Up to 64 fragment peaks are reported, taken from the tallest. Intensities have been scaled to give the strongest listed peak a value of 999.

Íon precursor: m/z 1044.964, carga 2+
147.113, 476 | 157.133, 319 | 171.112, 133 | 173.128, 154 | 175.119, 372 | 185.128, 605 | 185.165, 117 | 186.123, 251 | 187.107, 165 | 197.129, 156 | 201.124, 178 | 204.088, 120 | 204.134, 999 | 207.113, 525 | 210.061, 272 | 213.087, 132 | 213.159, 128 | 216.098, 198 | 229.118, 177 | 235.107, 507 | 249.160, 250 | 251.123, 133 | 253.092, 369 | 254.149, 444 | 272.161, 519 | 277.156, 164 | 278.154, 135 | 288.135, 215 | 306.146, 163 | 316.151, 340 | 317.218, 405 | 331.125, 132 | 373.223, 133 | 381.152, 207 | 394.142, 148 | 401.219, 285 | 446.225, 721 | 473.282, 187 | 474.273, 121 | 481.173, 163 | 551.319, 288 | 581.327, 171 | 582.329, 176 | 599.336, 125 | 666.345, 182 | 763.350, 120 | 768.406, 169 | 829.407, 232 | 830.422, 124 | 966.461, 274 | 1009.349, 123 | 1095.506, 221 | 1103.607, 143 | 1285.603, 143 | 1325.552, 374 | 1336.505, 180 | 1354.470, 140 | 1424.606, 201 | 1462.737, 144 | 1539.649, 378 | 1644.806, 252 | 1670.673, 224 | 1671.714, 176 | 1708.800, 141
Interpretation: LASFMDVDDEHYDSFIGK (prob. 99%)
Mods: none | Formula: C93H133N21O32S | Calculated monoisotopic mass: 2087.9146 Da | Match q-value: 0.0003 | Source protein: Eukaryotic translation initiation factor 3 subunit L (eif-3.L, Q95QW0) | Protein positions: 445-462 | Taxon: Caenorhabditis elegans | Observed mass: 2087.913 Da
Explained peaks:
* 147.11 = y1
* 157.13 = a2
* 171.11 = internal IG
* 185.13 = b2
* 186.12 = y2-H2O
* 187.11 = y2-NH3
* 204.13 = y2
* 207.11 = internal SF-CO
* 235.11 = internal SF
* 254.15 = b3-H2O
* 272.16 = b3
* 288.14 = internal ASF-H2O
* 306.15 = internal ASF
* 317.22 = y3
* 394.14 = internal FMD
* 401.22 = b4-H2O
* 481.17 = internal SFMD
* 551.32 = y5
* 666.35 = y6
* 829.41 = y7
* 966.46 = y8
* 1095.51 = y9
* 1325.55 = y11
* 1539.65 = y13
* 1670.67 = y14

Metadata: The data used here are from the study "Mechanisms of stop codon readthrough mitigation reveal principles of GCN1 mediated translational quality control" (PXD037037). The study's record names Caenorhabditis elegans and Homo sapiens. The protein sample was treated with trypsin for digestion. The mass spectrometer used was Q Exactive HF, with HCD as the fragmentation method.